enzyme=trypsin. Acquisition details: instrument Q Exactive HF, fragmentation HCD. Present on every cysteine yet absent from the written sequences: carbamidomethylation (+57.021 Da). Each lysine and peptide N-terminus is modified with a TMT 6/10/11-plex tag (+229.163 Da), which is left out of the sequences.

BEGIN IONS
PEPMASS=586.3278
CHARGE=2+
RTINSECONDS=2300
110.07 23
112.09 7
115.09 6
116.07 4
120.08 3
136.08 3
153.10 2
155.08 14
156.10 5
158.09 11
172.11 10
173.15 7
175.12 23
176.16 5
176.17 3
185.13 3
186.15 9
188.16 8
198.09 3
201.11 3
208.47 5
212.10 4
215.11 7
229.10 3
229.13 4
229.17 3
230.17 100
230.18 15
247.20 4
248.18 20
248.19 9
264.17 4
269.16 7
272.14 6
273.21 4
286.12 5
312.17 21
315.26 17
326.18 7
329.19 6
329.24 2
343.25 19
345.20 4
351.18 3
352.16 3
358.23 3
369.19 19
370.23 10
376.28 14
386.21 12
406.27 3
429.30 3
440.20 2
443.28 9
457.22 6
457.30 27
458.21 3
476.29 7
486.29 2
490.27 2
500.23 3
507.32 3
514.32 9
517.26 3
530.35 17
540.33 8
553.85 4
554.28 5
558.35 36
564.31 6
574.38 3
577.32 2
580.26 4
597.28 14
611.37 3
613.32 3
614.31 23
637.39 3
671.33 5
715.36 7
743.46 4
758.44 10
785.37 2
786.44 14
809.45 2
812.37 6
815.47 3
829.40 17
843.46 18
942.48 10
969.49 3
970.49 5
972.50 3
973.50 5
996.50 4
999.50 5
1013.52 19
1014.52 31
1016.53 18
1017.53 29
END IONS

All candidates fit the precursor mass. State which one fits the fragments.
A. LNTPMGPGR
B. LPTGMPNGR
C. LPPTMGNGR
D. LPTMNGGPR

Answer: A

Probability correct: 99%
Fragment ions: 175.12 [y1] | 329.19 [y3] | 386.21 [y4] | 517.26 [y5] | 614.31 [y6] | 715.36 [y7] | 829.40 [y8] | 343.25 [b1] | 457.30 [b2] | 558.35 [b3] | 786.44 [b5] | 843.46 [b6] | 158.09 [y1-NH3] | 215.11 [y2-NH3] | 312.17 [y3-NH3] | 369.19 [y4-NH3] | 500.23 [y5-NH3] | 597.28 [y6-NH3] | 812.37 [y8-NH3] | 540.33 [b3-H2O] | 637.39 [b4-H2O] | 315.26 [a1] | 429.30 [a2] | 530.35 [a3] | 758.44 [a5] | 815.47 [a6] | 577.32 [precursor-H2O 2+] | 212.10 [int GPG] | 286.12 [int PMG] | 440.20 [int PMGPG] | 112.09 [imm(R-NH3)] | 230.17 [cleaved tag]